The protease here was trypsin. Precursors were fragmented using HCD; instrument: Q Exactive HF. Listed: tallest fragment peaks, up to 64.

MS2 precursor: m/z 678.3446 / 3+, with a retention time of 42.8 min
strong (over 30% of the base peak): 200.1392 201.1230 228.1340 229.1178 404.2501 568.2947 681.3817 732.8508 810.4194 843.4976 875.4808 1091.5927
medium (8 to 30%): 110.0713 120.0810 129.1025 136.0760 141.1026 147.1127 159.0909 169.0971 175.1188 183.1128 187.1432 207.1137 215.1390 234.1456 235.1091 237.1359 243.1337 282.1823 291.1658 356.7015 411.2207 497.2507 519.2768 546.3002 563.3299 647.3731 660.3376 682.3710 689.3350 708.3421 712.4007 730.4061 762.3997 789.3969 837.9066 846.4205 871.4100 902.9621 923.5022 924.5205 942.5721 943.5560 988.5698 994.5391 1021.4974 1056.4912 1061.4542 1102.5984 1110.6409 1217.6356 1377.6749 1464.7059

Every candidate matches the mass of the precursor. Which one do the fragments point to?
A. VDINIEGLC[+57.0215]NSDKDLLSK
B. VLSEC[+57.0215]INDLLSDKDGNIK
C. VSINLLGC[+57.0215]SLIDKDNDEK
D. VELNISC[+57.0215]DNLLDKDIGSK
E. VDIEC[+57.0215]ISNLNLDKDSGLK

Option D. Matched b and y ions stand at 2 for A, 4 for B, 1 for C, 19 for D and 7 for E.

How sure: very strong
Assignments: {"y(1)": 147.1127, "y(2)": 234.1456, "y(3)": 291.1658, "y(4)": 404.2501, "y(5)": 519.2768, "y(6)": 647.3731, "y(7)": 762.3997, "y(8)": 875.4808, "y(9)": 988.5698, "y(10)": 1102.5984, "y(11)": 1217.6356, "y(12)": 1377.6749, "y(12)++": 689.3350, "y(13)": 1464.7059, "y(13)++": 732.8508, "y(14)++": 789.3969, "y(15)++": 846.4205, "y(16)++": 902.9621, "b(2)": 229.1178, "y(1)-H2O": 129.1025, "y(15)-NH3++": 837.9066, "a(2)": 201.1230, "internal-LN-CO": 200.1392, "internal-EL-CO": 215.1390, "internal-LN": 228.1340, "internal-EL": 243.1337}
Probably co-isolated: KISSVQSIVPALEIANAHR, 3+, precursor 678.39. Ions: y(1) 175.1188, y(5) 568.2947, y(6) 681.3817, b(7) 730.4061, y(7) 810.4194, b(8) 843.4976, y(8) 923.5022, y(9) 994.5391, y(10) 1091.5927